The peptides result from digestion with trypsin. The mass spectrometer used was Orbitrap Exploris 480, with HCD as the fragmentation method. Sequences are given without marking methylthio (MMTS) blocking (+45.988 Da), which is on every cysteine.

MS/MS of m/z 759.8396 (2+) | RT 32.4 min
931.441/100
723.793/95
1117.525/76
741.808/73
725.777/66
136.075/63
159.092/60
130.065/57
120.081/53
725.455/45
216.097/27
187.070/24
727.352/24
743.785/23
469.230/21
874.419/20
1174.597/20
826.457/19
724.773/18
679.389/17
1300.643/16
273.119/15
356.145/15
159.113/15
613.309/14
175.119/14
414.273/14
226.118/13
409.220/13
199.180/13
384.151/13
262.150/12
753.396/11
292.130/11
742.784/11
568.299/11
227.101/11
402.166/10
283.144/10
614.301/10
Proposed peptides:
#1 ADSQWGFNGFFSR | 0.99
PTMs: none
Molecular formula: C70H91N19O20
Calculated mass: 1517.6688 Da
Precursor error: -2.7 ppm
Matched intensity: 38%
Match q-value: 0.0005
Neutral mass: 1517.665 Da
Order not fixed by the main ion series: A1-D2, S3-Q4, G9-F10
Annotation: y8 = 931.44, y9 = 1117.53, imm(W) = 159.09, imm(F) = 120.08, b2 = 187.07, y6 = 727.35, y7 = 874.42, y5 = 613.31, y1 = 175.12, y3 = 409.22, b4-18 = 384.15, y2 = 262.15, b4 = 402.17